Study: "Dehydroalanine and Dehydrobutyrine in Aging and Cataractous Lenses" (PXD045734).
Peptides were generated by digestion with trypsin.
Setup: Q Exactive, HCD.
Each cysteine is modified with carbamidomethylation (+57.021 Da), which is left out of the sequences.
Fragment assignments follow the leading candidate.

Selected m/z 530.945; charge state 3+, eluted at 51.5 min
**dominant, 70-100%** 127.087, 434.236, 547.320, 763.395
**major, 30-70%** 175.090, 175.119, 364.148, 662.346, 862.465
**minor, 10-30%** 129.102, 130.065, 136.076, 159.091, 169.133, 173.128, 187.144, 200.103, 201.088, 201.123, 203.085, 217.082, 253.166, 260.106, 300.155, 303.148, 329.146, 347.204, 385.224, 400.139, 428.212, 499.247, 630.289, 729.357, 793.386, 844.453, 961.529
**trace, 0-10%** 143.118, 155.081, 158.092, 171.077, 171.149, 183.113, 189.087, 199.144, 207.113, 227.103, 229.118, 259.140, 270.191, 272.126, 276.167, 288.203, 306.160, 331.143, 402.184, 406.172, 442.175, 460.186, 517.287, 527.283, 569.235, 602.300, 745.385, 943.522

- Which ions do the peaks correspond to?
  175.119 -> y1 +R | 276.167 -> y2 +T | 347.204 -> y3 +A | 434.236 -> y4 +S | 547.320 -> y5 +L | 662.346 -> y6 +D | 763.395 -> y7 +T | 862.465 -> y8 +V | 961.529 -> y9 +V | 203.085 -> b2 +AM | 260.106 -> b3 +G | 331.143 -> b4 +A | 402.184 -> b5 +A | 630.289 -> b7 +Q[+0.9840]V | 729.357 -> b8 +V | 158.092 -> y1-NH3 | 259.140 -> y2-NH3 | 745.385 -> y7-H2O | 844.453 -> y8-H2O | 943.522 -> y9-H2O | 175.090 -> a2 | 303.148 -> a4 | 602.300 -> a7 | 171.149 -> internal VV-CO | 173.128 -> internal VT-CO | 183.113 -> internal VT-H2O | 189.087 -> internal TD-CO | 199.144 -> internal VV | 200.103 -> internal GAA | 201.088 -> internal AQ[+0.9840] | 201.123 -> internal VT | 217.082 -> internal TD | 229.118 -> internal Q[+0.9840]V | 272.126 -> internal AAQ[+0.9840] | 300.155 -> internal AQ[+0.9840]V | 329.146 -> internal GAAQ[+0.9840]

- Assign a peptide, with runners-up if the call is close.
  AMGAAQ[+0.9840]VVVTDLSATR
Probability: 0.95

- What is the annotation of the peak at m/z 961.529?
  The signal at m/z 961.529 is annotated y9: the last 9 residues (VVTDLSATR), charge 1+.

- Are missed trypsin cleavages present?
  No, none.

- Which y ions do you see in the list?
  y1, y2, y3, y4, y5, y6, y7, y8 and y9.